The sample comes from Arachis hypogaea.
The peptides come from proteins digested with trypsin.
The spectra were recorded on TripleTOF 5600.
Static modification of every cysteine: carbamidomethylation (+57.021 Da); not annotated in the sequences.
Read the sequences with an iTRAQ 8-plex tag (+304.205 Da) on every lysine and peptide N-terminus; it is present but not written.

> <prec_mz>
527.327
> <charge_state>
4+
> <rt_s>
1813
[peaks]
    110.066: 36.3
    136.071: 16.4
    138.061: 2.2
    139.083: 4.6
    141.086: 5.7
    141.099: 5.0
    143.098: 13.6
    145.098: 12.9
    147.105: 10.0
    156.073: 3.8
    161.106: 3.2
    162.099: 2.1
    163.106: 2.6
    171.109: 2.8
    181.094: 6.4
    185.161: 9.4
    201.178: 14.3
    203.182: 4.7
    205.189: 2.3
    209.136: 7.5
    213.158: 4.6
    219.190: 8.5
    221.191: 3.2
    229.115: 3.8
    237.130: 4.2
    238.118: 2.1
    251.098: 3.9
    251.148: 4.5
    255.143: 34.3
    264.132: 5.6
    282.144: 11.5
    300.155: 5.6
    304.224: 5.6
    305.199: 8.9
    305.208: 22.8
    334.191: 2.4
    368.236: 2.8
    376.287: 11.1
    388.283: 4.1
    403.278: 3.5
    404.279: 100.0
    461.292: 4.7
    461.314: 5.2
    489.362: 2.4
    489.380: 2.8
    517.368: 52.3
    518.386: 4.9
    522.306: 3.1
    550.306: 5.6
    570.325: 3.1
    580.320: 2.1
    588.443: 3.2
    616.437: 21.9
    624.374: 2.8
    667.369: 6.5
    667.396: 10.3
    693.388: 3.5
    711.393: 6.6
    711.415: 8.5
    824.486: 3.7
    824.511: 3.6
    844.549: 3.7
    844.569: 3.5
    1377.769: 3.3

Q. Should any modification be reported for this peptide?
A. No, nothing to report.

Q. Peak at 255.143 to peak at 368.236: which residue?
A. A residue mass of 113.084, that of leucine or isoleucine (L/I), matches the observed gap of 113.093.

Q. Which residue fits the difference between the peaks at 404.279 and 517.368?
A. Measured gap 113.089 versus residue mass 113.084: a match to leucine or isoleucine (L/I).

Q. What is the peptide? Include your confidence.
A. {"VIVIDYKPTTLHV": "secure"}

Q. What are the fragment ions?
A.
y(2) 255.143
y(3) 368.236
y(5) 570.325
y(6) 667.369
y(6) 2+ 334.191
y(9) 1377.769
b(1) 404.279
b(2) 517.368
b(3) 616.437
b(5) 844.549
a(1) 376.287
a(2) 489.362
a(3) 588.443
int. IV 213.158
int. PTT-H2O 282.144
int. PTT 300.155
int. DYK 711.393
int. IDYK 824.486